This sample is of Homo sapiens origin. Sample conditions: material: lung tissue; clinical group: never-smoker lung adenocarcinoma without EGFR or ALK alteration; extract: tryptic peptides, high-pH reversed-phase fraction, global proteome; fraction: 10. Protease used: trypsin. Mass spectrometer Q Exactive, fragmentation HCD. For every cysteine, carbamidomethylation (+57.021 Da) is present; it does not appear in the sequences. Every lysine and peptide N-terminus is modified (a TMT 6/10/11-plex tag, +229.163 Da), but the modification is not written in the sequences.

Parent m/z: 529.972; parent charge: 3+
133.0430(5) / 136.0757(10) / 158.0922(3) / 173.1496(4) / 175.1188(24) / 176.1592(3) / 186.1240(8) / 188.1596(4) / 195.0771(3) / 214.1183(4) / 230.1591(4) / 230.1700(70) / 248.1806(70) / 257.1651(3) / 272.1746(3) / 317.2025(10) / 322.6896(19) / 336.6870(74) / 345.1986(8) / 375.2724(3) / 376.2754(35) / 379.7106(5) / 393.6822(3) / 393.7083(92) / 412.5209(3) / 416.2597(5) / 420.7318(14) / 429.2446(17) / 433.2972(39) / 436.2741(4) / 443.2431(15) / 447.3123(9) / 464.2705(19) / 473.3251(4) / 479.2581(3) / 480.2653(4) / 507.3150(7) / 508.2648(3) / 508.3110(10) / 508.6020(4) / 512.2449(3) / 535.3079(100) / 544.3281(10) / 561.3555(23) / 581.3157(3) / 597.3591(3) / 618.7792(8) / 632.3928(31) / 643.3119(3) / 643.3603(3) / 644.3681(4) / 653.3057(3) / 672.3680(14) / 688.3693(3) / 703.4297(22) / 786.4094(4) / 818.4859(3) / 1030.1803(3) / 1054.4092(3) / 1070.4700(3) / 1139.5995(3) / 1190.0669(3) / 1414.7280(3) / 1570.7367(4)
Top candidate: SFAHNVAAQGK
Assignment confidence: very high, 99%
Molecular formula: C65[13C]8H116N18[15N]2O19; Calculated monoisotopic mass: 1586.8935 Da; Explained intensity: 66%; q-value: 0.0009; Protein's organism: Homo sapiens; Observed mass: 1586.894 Da; Termini: one end was not made by the enzyme; Order not fixed by the main ion series: none
Peak identities:
133.0430(5) (none) / 136.0757(10) (none) / 158.0922(3) (none) / 173.1496(4) (none) / 175.1188(24) (none) / 176.1592(3) (none) / 186.1240(8) (int(NV-CO)) / 188.1596(4) (none) / 195.0771(3) (none) / 214.1183(4) (int(NV)) / 230.1591(4) (none) / 230.1700(70) (cleaved tag) / 248.1806(70) (none) / 257.1651(3) (none) / 272.1746(3) (none) / 317.2025(10) (b1) / 322.6896(19) (none) / 336.6870(74) (b4^2) / 345.1986(8) (none) / 375.2724(3) (none) / 376.2754(35) (y1) / 379.7106(5) (none) / 393.6822(3) (none) / 393.7083(92) (b5^2) / 412.5209(3) (none) / 416.2597(5) (none) / 420.7318(14) (none) / 429.2446(17) (none) / 433.2972(39) (y2) / 436.2741(4) (a2) / 443.2431(15) (b6^2) / 447.3123(9) (none) / 464.2705(19) (b2) / 473.3251(4) (none) / 479.2581(3) (none) / 480.2653(4) (none) / 507.3150(7) (a3) / 508.2648(3) (none) / 508.3110(10) (none) / 508.6020(4) (none) / 512.2449(3) (none) / 535.3079(100) (b3) / 544.3281(10) (y3-NH3) / 561.3555(23) (y3) / 581.3157(3) (none) / 597.3591(3) (none) / 618.7792(8) (none) / 632.3928(31) (y4) / 643.3119(3) (none) / 643.3603(3) (none) / 644.3681(4) (a4) / 653.3057(3) (none) / 672.3680(14) (b4) / 688.3693(3) (none) / 703.4297(22) (y5) / 786.4094(4) (b5) / 818.4859(3) (none) / 1030.1803(3) (none) / 1054.4092(3) (none) / 1070.4700(3) (none) / 1139.5995(3) (none) / 1190.0669(3) (none) / 1414.7280(3) (none) / 1570.7367(4) (none)